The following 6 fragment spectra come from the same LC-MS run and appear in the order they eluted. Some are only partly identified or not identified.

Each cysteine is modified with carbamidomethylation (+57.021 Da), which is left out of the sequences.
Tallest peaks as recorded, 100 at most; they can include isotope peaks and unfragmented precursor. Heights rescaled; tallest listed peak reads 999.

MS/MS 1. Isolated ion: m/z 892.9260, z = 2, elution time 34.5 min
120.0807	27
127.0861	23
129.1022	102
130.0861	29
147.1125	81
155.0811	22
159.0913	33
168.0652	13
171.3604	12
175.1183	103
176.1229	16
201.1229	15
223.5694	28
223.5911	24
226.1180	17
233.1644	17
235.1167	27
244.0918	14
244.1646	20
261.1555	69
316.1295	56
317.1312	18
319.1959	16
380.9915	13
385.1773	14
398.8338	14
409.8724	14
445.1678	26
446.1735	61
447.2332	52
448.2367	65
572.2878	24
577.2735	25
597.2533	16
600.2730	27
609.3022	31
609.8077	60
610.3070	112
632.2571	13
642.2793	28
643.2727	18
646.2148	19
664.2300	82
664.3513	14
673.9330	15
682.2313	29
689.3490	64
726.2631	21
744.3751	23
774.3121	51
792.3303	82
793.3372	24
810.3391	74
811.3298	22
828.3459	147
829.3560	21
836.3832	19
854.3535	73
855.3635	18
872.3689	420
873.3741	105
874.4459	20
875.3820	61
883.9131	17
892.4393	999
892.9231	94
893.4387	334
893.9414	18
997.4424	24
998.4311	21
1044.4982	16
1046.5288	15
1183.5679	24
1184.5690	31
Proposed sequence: FLSDHPHLVCEETAK as its M+2 isotope [99%]
Observed mass: 1783.837 Da (M+2 peak)
Residues whose order the peaks leave open: F1-L2, S3-H5, P6-L8, T13-A14
Peaks accounted for: 147.1125 is y(1), 319.1959 is y(3), 448.2367 is y(4), 577.2735 is y(5), 836.3832 is y(7), 1183.5679 is y(10), 261.1555 is b(2), 600.2730 is b(5), 1046.5288 is b(9), 129.1022 is y(1)-18, 130.0861 is y(1)-17, 201.1229 is y(2)-17, 233.1644 is a(2), 120.0807 is imm(F), 1184.5690 is y(10) 13C

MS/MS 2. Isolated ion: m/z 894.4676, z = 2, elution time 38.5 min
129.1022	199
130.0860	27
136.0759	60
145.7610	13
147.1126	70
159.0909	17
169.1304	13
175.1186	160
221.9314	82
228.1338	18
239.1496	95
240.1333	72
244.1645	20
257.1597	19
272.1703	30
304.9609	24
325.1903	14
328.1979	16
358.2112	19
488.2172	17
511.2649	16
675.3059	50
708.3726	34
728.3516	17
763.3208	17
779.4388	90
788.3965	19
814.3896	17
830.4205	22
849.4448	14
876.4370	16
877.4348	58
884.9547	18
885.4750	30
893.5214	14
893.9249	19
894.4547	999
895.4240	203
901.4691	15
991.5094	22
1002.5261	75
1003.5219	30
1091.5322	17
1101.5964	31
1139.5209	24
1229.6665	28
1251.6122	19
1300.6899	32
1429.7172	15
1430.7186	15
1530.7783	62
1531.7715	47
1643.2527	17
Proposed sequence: QKTEAQVTLLAEQGDR as its M+1 isotope [99%]
Observed mass: 1786.921 Da (M+1 peak)
Residues whose order the peaks leave open: Q1-K2, A11-D15
Peaks accounted for: 175.1186 is y(1), 675.3059 is y(6), 788.3965 is y(7), 901.4691 is y(8), 1002.5261 is y(9), 1101.5964 is y(10), 1229.6665 is y(11), 1300.6899 is y(12), 1429.7172 is y(13), 1530.7783 is y(14), 257.1597 is b(2), 358.2112 is b(3), 239.1496 is b(2)-18, 240.1333 is b(2)-17, 884.9547 is prec-18(2+), 228.1338 is internal-QV, 1003.5219 is y(9) 13C, 1430.7186 is y(13) 13C, 1531.7715 is y(14) 13C

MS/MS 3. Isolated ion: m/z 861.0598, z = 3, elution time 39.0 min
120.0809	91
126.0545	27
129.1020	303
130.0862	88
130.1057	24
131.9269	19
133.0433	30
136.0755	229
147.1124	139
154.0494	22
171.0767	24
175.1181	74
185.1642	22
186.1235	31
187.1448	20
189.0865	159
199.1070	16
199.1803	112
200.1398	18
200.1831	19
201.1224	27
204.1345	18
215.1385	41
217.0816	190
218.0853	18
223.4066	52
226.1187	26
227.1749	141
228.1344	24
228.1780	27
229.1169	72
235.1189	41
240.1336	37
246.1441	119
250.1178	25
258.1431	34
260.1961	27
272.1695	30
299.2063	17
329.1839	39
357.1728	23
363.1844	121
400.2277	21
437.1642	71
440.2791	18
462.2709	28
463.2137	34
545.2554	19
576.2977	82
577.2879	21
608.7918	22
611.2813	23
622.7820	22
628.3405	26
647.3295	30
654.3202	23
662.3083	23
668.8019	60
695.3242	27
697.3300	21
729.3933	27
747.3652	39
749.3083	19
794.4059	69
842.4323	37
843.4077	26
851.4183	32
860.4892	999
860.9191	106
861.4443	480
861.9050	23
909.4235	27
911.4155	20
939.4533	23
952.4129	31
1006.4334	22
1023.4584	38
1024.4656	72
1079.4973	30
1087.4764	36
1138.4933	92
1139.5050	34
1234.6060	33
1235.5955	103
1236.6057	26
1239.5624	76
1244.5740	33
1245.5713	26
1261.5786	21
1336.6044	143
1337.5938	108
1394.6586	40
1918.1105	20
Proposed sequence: SEYGLKPHTACPTN(deam)NDFANVSEK as its M+1 isotope [60%]; or SEYGLKPHTACPTNN(deam)DFANVSEK as its M+1 isotope [25%]
Observed mass: 2580.158 Da (M+1 peak)
Peaks accounted for (best match): 147.1124 is y(1), 363.1844 is y(3), 576.2977 is y(5), 647.3295 is y(6), 794.4059 is y(7), 909.4235 is y(8), 1023.4584 is y(9), 1138.4933 is y(10), 1239.5624 is y(11), 1336.6044 is y(12), 668.8019 is y(12)(2+), 217.0816 is b(2), 437.1642 is b(4), 1244.5740 is b(11), 622.7820 is b(11)(2+), 129.1020 is y(1)-18, 130.0862 is y(1)-17, 258.1431 is y(2)-18, 1006.4334 is y(9)-17, 611.2813 is y(11)-18(2+), 662.3083 is b(12)-18(2+), 189.0865 is a(2), 199.1070 is internal-PT, 235.1189 is internal-PH, 299.2063 is internal-GLK, 462.2709 is internal-YGLK, 463.2137 is internal-EYGL, 120.0809 is imm(F), 133.0433 is imm(C(cam)), 136.0755 is imm(Y), 130.1057 is y(1)-18 13C, 218.0853 is b(2) 13C, 1024.4656 is y(9) 13C, 1139.5050 is y(10) 13C, 1245.5713 is b(11) 13C

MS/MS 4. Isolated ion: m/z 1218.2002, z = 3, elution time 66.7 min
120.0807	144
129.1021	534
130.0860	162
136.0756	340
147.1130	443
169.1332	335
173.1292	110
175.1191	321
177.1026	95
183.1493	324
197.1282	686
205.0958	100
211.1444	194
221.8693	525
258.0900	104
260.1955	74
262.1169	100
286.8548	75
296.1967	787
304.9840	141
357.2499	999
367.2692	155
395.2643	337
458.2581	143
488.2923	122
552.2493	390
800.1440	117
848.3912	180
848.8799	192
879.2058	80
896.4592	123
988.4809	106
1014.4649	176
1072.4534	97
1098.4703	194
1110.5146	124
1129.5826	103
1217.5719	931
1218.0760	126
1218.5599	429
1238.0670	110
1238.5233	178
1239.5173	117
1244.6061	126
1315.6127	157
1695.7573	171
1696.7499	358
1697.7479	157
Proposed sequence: VPVVKEEDEPEEEDEEEMGHAETYAEYMPIK as its M+1 isotope [90%]
Observed mass: 3651.579 Da (M+1 peak)
Residues whose order the peaks leave open: V1-P2, K5-D8, E9-H20, E22-Y27
Peaks accounted for: 147.1130 is y(1), 260.1955 is y(2), 357.2499 is y(3), 488.2923 is y(4), 1244.6061 is y(10), 1315.6127 is y(11), 197.1282 is b(2), 296.1967 is b(3), 395.2643 is b(4), 896.4592 is b(8), 129.1021 is y(1)-18, 130.0860 is y(1)-17, 169.1332 is a(2), 367.2692 is a(4), 183.1493 is internal-PI-28, 211.1444 is internal-PI, 136.0756 is imm(Y)

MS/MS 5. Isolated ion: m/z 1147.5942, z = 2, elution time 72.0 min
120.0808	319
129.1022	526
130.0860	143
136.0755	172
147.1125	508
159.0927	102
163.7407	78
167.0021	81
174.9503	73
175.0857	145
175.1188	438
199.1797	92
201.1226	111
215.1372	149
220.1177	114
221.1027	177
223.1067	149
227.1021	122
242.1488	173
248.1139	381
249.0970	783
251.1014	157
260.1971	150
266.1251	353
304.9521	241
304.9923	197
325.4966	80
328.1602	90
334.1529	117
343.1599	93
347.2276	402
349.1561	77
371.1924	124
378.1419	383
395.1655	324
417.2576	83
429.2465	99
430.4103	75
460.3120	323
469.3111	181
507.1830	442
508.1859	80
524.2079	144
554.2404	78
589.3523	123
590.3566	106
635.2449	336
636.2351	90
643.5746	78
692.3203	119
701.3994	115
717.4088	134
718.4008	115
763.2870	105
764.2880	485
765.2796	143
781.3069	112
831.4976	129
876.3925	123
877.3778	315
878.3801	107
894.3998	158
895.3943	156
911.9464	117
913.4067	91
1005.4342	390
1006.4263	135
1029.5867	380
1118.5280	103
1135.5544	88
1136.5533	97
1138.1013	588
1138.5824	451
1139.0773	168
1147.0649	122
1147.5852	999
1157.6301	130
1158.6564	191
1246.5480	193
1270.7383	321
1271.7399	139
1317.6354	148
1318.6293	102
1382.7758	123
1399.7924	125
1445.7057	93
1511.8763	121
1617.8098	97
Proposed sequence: QHEEQELQLQAQLQELSLK as its M+2 isotope [99%]
Observed mass: 2293.174 Da (M+2 peak)
Residues whose order the peaks leave open: Q1-H2, Q5-E6, A11-L13
Peaks accounted for: 147.1125 is y(1), 260.1971 is y(2), 347.2276 is y(3), 460.3120 is y(4), 589.3523 is y(5), 717.4088 is y(6), 1029.5867 is y(9), 1157.6301 is y(10), 1270.7383 is y(11), 1511.8763 is y(13), 266.1251 is b(2), 395.1655 is b(3), 524.2079 is b(4), 781.3069 is b(6), 894.3998 is b(7), 1135.5544 is b(9), 129.1022 is y(1)-18, 130.0860 is y(1)-17, 248.1139 is b(2)-18, 249.0970 is b(2)-17, 378.1419 is b(3)-17, 507.1830 is b(4)-17, 635.2449 is b(5)-17, 763.2870 is b(6)-18, 764.2880 is b(6)-17, 876.3925 is b(7)-18, 877.3778 is b(7)-17, 1005.4342 is b(8)-17, 1118.5280 is b(9)-17, 1246.5480 is b(10)-17, 1138.1013 is prec-17(2+), 201.1226 is internal-LS, 242.1488 is internal-LQ, 328.1602 is internal-QAQ, 371.1924 is internal-QEL, 508.1859 is b(4)-17 13C, 590.3566 is y(5) 13C, 878.3801 is b(7)-17 13C, 1136.5533 is b(9) 13C, 1271.7399 is y(11) 13C

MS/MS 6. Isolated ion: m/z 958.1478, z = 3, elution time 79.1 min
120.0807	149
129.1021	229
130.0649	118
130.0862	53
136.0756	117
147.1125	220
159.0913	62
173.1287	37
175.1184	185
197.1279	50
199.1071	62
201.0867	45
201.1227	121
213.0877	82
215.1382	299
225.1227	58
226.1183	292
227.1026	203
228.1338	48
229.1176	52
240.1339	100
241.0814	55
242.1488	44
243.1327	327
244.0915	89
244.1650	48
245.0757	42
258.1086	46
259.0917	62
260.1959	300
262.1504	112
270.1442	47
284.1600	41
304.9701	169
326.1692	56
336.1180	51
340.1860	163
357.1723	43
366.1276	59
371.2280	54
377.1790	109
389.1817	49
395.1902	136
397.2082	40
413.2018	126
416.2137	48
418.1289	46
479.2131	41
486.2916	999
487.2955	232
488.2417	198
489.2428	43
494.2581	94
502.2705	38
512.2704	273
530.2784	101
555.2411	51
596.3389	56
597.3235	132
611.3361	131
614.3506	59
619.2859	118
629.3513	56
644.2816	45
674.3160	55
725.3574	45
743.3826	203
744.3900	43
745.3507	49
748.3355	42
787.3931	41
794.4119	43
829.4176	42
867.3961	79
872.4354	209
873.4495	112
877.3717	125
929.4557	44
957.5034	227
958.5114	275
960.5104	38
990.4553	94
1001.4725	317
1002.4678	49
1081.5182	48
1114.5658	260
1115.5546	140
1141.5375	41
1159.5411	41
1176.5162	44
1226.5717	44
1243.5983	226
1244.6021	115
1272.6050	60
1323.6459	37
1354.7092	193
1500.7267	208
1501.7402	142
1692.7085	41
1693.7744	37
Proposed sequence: ELTSVVAEN(deam)GTGLVGSLELEEEQPELK as its M+1 isotope [90%]
Observed mass: 2871.422 Da (M+1 peak)
Residues whose order the peaks leave open: E1-L2, T3-V5, A7-E8, N9-G10, T11-G12, G15-L17, L19-E20, P24-E25
Peaks accounted for: 147.1125 is y(1), 260.1959 is y(2), 486.2916 is y(4), 614.3506 is y(5), 743.3826 is y(6), 872.4354 is y(7), 1114.5658 is y(9), 1243.5983 is y(10), 1500.7267 is y(13), 243.1327 is b(2), 530.2784 is b(5), 629.3513 is b(6), 829.4176 is b(8), 1001.4725 is b(10), 1159.5411 is b(12), 1272.6050 is b(13), 129.1021 is y(1)-18, 130.0862 is y(1)-17, 371.2280 is y(3)-18, 596.3389 is y(5)-18, 597.3235 is y(5)-17, 1226.5717 is y(10)-17, 225.1227 is b(2)-18, 326.1692 is b(3)-18, 413.2018 is b(4)-18, 512.2704 is b(5)-18, 611.3361 is b(6)-18, 1141.5375 is b(12)-18, 215.1382 is a(2), 173.1287 is internal-SL-28, 199.1071 is internal-PE-28, 201.0867 is internal-AE, 201.1227 is internal-SL, 226.1183 is internal-QP, 227.1026 is internal-PE, 241.0814 is internal-EE-18, 245.0757 is internal-EN(deam), 258.1086 is internal-EQ, 259.0917 is internal-EE, 340.1860 is internal-PEL, 487.2955 is y(4) 13C, 744.3900 is y(6) 13C, 1002.4678 is b(10) 13C, 1244.6021 is y(10) 13C, 1501.7402 is y(13) 13C

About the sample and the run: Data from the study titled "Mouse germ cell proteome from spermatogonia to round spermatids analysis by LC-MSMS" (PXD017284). Sample source (organism): Mus musculus. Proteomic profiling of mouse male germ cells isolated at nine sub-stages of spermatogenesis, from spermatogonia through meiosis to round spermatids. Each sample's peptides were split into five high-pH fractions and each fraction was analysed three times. Sample details: material: male germ cells; time: round spermatids; fraction: fraction 1. The peptides come from proteins digested with trypsin. Recorded with HCD fragmentation (instrument: Q Exactive HF).